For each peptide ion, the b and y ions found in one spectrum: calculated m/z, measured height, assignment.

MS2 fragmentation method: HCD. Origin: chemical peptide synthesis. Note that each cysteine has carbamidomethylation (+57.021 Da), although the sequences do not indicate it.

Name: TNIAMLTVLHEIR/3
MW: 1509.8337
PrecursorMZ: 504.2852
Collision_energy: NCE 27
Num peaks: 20
175.119 9 y1
216.098 83 b2
277.656 4 y4++
288.203 15 y2
329.182 13 b3
400.219 6 b4
417.246 8 y3
434.256 23 y7++
490.798 36 y8++
554.305 25 y4
556.318 81 y9++
591.837 100 y10++
648.379 53 y11++
667.389 25 y5
705.400 9 y12++
766.457 20 y6
867.505 35 y7
980.589 13 y8
1111.629 4 y9
1182.666 5 y10

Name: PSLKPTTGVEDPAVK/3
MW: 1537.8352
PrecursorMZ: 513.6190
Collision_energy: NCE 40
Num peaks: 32
147.113 23 y1
159.113 1 y3++
185.092 18 b2
207.639 2 y4++
246.181 24 y2
298.176 8 b3
312.689 1 b6++
317.218 7 y3
363.213 1 b7++
391.724 2 b8++
414.271 100 y4
426.271 10 b4
441.258 4 b9++
505.779 2 b10++
523.324 1 b5
529.298 8 y5
557.293 2 y11++
563.293 11 b11++
621.340 2 y12++
624.372 1 b6
658.341 14 y6
721.398 2 y14++
725.419 1 b7
757.409 4 y7
782.441 7 b8
814.430 10 y8
881.509 2 b9
915.478 5 y9
1010.552 1 b10
1016.526 3 y10
1113.579 9 y11
1125.579 3 b11

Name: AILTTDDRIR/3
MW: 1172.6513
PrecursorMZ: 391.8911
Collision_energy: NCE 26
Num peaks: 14
175.119 3 y1
185.128 7 b2
222.656 4 y3++
280.169 10 y4++
288.203 1 y2
337.683 1 y5++
388.206 5 y6++
438.730 26 y7++
444.304 2 y3
495.272 100 y8++
551.814 4 y9++
674.358 1 y5
775.406 1 y6
876.453 1 y7

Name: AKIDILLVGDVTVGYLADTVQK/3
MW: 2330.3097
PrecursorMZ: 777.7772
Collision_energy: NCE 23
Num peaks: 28
147.113 14 y1
469.253 6 y8++
475.287 10 y4
519.813 6 b10++
541.334 5 b5
547.298 7 y10++
569.348 8 b11++
590.314 22 y5
619.871 14 b12++
654.419 5 b6
661.352 57 y6
669.406 7 b13++
697.916 6 b14++
767.503 12 b7
774.436 32 y7
779.448 17 b15++
835.990 5 b16++
866.571 13 b8
937.499 30 y8
994.520 100 y9
1038.619 15 b10
1093.109 5 b21++
1093.589 28 y10
1137.688 14 b11
1194.636 18 y11
1238.735 15 b12
1394.825 5 b14
1557.889 5 b15

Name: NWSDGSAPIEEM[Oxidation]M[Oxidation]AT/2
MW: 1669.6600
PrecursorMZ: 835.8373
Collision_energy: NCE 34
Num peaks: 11
120.066 14 y1
191.103 10 y2
301.130 100 b2
338.138 18 y3
388.162 15 b3
485.173 28 y4
560.210 16 b5
614.216 9 y5
718.279 30 b7
928.416 11 b9
953.395 29 y8

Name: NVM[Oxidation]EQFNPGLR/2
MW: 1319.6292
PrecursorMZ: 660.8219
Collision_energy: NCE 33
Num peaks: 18
175.119 20 y1
214.119 32 b2
288.203 5 y2
345.224 6 y3
361.154 30 b3
416.227 1 y7++
442.277 100 y4
490.197 7 b4
554.266 13 y9++
556.320 48 y5
603.800 2 y10++
618.255 4 b5
703.389 69 y6
765.324 4 b6
831.447 52 y7
879.367 1 b7
960.490 72 y8
1107.525 37 y9

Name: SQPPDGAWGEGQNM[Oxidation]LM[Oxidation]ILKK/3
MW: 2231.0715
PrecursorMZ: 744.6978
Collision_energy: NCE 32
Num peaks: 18
147.113 36 y1
216.098 100 b2
275.208 28 y2
313.151 7 b3
388.292 19 y3
410.203 7 b4
501.376 10 y4
511.790 7 y8++
604.331 11 y10++
648.411 9 y5
697.363 8 y12++
761.495 14 y6
908.531 11 y7
960.471 36 y17++
1008.998 85 y18++
1022.574 8 y8
1207.654 6 y10
1393.718 10 y12

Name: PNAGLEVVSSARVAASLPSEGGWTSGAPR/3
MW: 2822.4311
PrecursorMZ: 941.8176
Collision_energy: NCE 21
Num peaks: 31
175.119 8 y1
212.103 9 b2
272.172 9 y2
283.140 11 b3
487.262 7 y5
582.288 14 b6
601.283 38 y12++
657.826 10 y13++
681.357 7 b7
711.889 14 b15++
755.405 24 b16++
772.379 7 y16++
811.947 39 b17++
831.411 11 y8
888.432 17 y9
935.482 100 y19++
954.489 8 b10
978.998 15 y20++
1022.514 23 y21++
1025.526 9 b11
1025.532 9 b22++
1072.048 30 y22++
1104.507 6 y11
1121.582 22 y23++
1186.104 21 y24++
1201.560 73 y12
1242.646 9 y25++
1271.156 10 y26++
1276.641 10 b27++
1306.675 13 y27++
1622.886 7 b17

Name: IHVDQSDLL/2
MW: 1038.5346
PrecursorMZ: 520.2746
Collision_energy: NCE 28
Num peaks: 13
132.102 30 y1
245.186 12 y2
251.150 9 b2
297.156 4 b5++
340.672 3 b6++
350.219 9 b3
398.185 7 b7++
454.727 2 b8++
465.246 5 b4
593.304 9 b5
680.336 5 b6
795.363 100 b7
908.447 37 b8